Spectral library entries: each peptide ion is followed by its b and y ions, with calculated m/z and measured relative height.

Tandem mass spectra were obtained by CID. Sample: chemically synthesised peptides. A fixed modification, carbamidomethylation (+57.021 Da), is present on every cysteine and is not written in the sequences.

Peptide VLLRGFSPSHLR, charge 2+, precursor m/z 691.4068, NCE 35
```text
(213.160,5) = b2;
(288.203,7) = y2;
(326.244,3) = b3;
(348.693,2) = y6^2;
(422.227,2) = y7^2;
(425.262,6) = y3;
(435.763,3) = b8^2;
(479.279,2) = b9^2;
(482.345,26) = b4;
(512.294,6) = y4;
(528.789,7) = y9^2;
(539.366,11) = b5;
(547.809,34) = b10^2;
(585.331,12) = y10^2;
(604.351,27) = b11^2;
(609.347,32) = y5;
(641.873,6) = y11^2;
(686.435,2) = b6;
(696.379,11) = y6;
(773.467,18) = b7;
(843.447,17) = y7;
(870.520,4) = b8;
(900.469,100) = y8;
(957.552,27) = b9;
(1094.611,22) = b10;
(1207.695,42) = b11
```

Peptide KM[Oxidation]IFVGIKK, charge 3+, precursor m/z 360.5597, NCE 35
```text
(147.113,9) = y1;
(195.114,4) = b3^2;
(223.160,19) = y4^2;
(268.649,4) = b4^2;
(272.694,10) = y5^2;
(275.208,11) = y2;
(276.138,4) = b2;
(318.183,4) = b5^2;
(346.694,44) = b6^2;
(388.292,11) = y3;
(389.222,15) = b3;
(402.771,10) = y7^2;
(445.313,100) = y4;
(467.283,25) = b8^2;
(476.288,42) = y8^2;
(536.290,45) = b4;
(544.382,11) = y5;
(635.359,4) = b5;
(691.450,3) = y6;
(692.380,4) = b6;
(804.534,3) = y7;
(805.464,3) = b7
```

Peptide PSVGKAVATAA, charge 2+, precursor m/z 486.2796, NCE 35
```text
(161.092,13) = y2;
(185.092,14) = b2;
(262.140,7) = y3;
(284.160,14) = b3;
(333.177,17) = y4;
(341.182,7) = b4;
(355.713,5) = b8^2;
(394.237,2) = y9^2;
(406.237,32) = b9^2;
(432.245,8) = y5;
(437.753,1) = y10^2;
(441.756,100) = b10^2;
(469.277,26) = b5;
(503.282,7) = y6;
(540.314,8) = b6;
(631.377,4) = y7;
(639.382,31) = b7;
(688.399,35) = y8;
(710.420,31) = b8;
(787.467,33) = y9;
(811.467,26) = b9;
(874.499,10) = y10
```

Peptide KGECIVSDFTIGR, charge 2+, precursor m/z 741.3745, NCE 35
```text
(232.140,3) = y2;
(315.166,5) = b3;
(345.224,4) = y3;
(445.208,1) = b8^2;
(446.272,9) = y4;
(475.197,4) = b4;
(569.266,2) = b10^2;
(584.295,2) = y10^2;
(588.281,14) = b5;
(593.341,100) = y5;
(677.327,6) = y12^2;
(687.349,25) = b6;
(708.367,21) = y6;
(774.381,5) = b7;
(795.400,82) = y7;
(889.408,56) = b8;
(894.468,98) = y8;
(1007.552,32) = y9;
(1036.477,5) = b9;
(1137.525,6) = b10;
(1167.583,26) = y10;
(1250.609,6) = b11;
(1296.625,8) = y11;
(1307.630,3) = b12;
(1353.647,49) = y12
```

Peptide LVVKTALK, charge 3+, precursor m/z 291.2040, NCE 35
```text
(213.160,23) = b2;
(216.644,2) = y4^2;
(260.197,1) = y2;
(280.692,1) = y5^2;
(312.228,1) = b3;
(330.226,100) = y6^2;
(379.760,40) = y7^2;
(432.282,4) = y4;
(440.323,1) = b4
```

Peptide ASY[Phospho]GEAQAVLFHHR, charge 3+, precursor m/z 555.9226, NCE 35
```text
(159.076,1) = b2;
(175.119,8) = y1;
(225.122,3) = y3^2;
(298.656,3) = y4^2;
(312.178,15) = y2;
(355.198,11) = y5^2;
(402.106,4) = b3;
(404.732,11) = y6^2;
(440.251,18) = y7^2;
(449.237,82) = y3;
(459.128,7) = b4;
(504.280,16) = y8^2;
(539.799,42) = y9^2;
(588.170,6) = b5;
(596.305,36) = y4;
(604.320,7) = y10^2;
(632.831,55) = y11^2;
(659.207,6) = b6;
(677.795,4) = b12^2;
(709.389,29) = y5;
(746.324,13) = b13^2;
(754.346,100) = y12^2;
(787.266,8) = b7;
(797.862,21) = y13^2;
(808.458,9) = y6;
(858.303,14) = b8;
(879.495,7) = y7;
(957.371,9) = b9;
(1007.553,1) = y8;
(1070.455,2) = b10
```

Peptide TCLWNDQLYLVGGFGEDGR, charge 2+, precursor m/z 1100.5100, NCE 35
```text
(347.167,2) = y3;
(375.170,1) = b3;
(476.210,1) = y4;
(533.231,9) = y5;
(561.249,2) = b4;
(675.292,2) = b5;
(680.300,4) = y6;
(737.321,12) = y7;
(790.319,3) = b6;
(794.343,100) = y8;
(893.411,33) = y9;
(913.429,4) = y16^2;
(918.377,3) = b7;
(969.971,3) = y17^2;
(1006.495,35) = y10;
(1031.462,10) = b8;
(1049.986,2) = y18^2;
(1169.559,29) = y11;
(1194.525,11) = b9;
(1282.643,10) = y12;
(1307.609,12) = b10;
(1406.677,34) = b11;
(1410.701,7) = y13;
(1463.699,4) = b12;
(1520.720,2) = b13;
(1525.728,5) = y14;
(1639.771,8) = y15;
(1667.789,5) = b14;
(1825.850,3) = y16;
(1853.853,2) = b16;
(1968.880,2) = b17
```